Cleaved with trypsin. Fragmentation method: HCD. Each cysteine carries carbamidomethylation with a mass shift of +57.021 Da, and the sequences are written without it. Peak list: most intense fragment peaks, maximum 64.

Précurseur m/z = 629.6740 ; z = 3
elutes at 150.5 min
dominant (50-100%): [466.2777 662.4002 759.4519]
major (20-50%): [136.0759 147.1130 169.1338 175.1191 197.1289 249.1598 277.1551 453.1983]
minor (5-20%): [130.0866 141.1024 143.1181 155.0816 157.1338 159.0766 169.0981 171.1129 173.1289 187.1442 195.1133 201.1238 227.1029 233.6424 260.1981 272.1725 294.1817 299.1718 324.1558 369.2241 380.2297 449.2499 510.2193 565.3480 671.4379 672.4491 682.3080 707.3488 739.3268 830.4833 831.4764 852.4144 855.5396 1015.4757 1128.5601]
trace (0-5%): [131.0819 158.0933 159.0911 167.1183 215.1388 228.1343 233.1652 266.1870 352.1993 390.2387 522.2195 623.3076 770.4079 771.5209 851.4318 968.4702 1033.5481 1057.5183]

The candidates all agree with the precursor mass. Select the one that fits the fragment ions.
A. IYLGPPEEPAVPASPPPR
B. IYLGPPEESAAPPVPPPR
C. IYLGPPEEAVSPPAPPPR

IYLGPPEESAAPPVPPPR, candidate B.

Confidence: 99%
Matched peaks: 131.0819 (int SA-CO), 136.0759 (Y immonium), 141.1024 (int AP-CO), 143.1181 (int LG-CO), 155.0816 (int GP), 158.0933 (y1-NH3), 159.0766 (int SA), 167.1183 (int PP-CO), 169.0981 (int AP), 169.1338 (int PV-CO), 171.1129 (int LG), 175.1191 (y1), 195.1133 (int PP), 197.1289 (int PV), 227.1029 (int PE), 233.6424 (y4++), 249.1598 (a2), 272.1725 (y2), 277.1551 (b2), 294.1817 (int PPV), 324.1558 (int PPE), 352.1993 (y3-NH3), 369.2241 (y3), 380.2297 (y7++), 390.2387 (b3), 449.2499 (y4-NH3), 453.1983 (int PPEE), 466.2777 (y4), 565.3480 (y5), 662.4002 (y6), 759.4519 (y7), 770.4079 (b7), 830.4833 (y8), 968.4702 (b9-H2O), 1057.5183 (b10), 1128.5601 (b11)